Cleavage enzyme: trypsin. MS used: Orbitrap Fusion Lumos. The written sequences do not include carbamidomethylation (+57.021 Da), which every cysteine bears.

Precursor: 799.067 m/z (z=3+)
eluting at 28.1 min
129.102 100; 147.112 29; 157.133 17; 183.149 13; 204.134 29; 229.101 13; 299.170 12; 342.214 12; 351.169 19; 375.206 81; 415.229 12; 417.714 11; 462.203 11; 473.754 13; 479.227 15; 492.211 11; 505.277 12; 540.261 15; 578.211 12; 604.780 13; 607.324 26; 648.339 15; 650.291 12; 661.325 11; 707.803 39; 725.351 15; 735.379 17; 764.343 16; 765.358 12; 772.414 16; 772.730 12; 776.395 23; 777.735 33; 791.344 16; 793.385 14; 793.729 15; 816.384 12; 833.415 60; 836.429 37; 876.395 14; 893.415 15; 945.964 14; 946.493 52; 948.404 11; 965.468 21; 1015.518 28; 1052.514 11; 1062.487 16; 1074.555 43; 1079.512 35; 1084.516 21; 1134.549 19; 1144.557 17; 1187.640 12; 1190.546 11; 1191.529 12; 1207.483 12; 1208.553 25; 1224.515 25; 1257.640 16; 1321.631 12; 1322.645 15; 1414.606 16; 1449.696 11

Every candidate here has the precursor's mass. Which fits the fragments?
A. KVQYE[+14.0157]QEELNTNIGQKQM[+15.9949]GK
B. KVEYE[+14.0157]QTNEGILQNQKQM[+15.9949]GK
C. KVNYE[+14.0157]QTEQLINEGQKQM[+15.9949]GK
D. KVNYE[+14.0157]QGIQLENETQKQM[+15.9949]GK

Option D: KVNYE[+14.0157]QGIQLENETQKQM[+15.9949]GK.

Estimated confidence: probable, 90%
Ions assigned: y1-H2O 129.102, y1 147.112, y2 204.134, internal-QGI 299.170, b3 342.214, y3 351.169, y4-CH4SO 415.229, y4-NH3 462.203, b8++ 473.754, y4 479.227, internal-YE[+14.0157]QG 492.211, b4 505.277, y9++ 540.261, y10++ 604.780, y5 607.324, b5 648.339, y11++ 661.325, y12++ 725.351, y6 735.379, b6 776.395, precursor-CH4SO+++ 777.735, precursor-NH3+++ 793.385, b7-NH3 816.384, b7 833.415, y7 836.429, y16++ 945.964, b8 946.493, y8 965.468, y9-CH4SO 1015.518, y18-CH4SO++ 1052.514, y9-NH3 1062.487, b9 1074.555, y9 1079.512, y18++ 1084.516, y10-CH4SO 1144.557, b10 1187.640, y10-H2O 1190.546, y10-NH3 1191.529, y10 1208.553, y11-CH4SO 1257.640, y11 1321.631, y11 iso1 1322.645, y12 1449.696